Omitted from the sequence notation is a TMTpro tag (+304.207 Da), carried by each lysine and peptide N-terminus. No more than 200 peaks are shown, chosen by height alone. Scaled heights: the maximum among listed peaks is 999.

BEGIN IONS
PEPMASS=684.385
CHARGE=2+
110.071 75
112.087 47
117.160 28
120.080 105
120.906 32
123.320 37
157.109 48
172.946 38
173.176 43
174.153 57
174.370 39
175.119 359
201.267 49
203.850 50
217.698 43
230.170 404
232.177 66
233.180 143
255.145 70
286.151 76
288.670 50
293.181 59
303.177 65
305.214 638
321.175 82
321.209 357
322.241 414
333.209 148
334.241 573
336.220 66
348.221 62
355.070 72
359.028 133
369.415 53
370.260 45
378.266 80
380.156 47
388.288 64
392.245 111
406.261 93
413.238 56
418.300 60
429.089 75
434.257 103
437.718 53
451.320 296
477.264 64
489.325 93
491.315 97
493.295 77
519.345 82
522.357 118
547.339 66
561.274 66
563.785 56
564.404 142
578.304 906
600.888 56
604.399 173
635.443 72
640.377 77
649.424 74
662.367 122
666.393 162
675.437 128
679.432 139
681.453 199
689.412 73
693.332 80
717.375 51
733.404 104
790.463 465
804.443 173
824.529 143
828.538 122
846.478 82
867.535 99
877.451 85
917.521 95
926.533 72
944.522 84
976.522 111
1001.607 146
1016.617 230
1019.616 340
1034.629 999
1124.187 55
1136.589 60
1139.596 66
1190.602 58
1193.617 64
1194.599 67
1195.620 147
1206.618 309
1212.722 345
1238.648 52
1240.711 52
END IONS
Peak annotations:
175.119 → y_1+ +R
303.177 → y_2+ +Q
578.304 → y_4+ +FQ
693.332 → y_5+ +D
877.451 → y_7+ +LA
976.522 → y_8+ +V
392.245 → b_1+ +S
491.315 → b_2+ +V
604.399 → b_3+ +L
675.437 → b_4+ +A
790.463 → b_5+ +D
157.109 → y_1-H2O+
286.151 → y_2-NH3+
561.274 → y_4-NH3+
112.087 → immonium R-NH3
120.080 → immonium F
305.214 → cleaved tag
Leading candidate: SVLADFQQR (confident, 99%)
PTMs: only the fixed ones
Chemical formula: C54[13C]7H99N15[15N]2O18
Monoisotopic mass: 1366.7530 Da
Share of listed intensity explained: 26%
From protein: Cartilage-associated protein (Crtap, Q9CYD3)
Location: 136-144
Order not fixed by the main ion series: F6-Q7

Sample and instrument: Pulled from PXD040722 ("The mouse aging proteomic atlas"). Taxon: Mus musculus. Sample conditions: strain: C57BL/6J; genotype: wild type; mixed in run: ages 6, 15, 24 and 30 months. The sample was digested using trypsin. These spectra were measured on Orbitrap Fusion Lumos.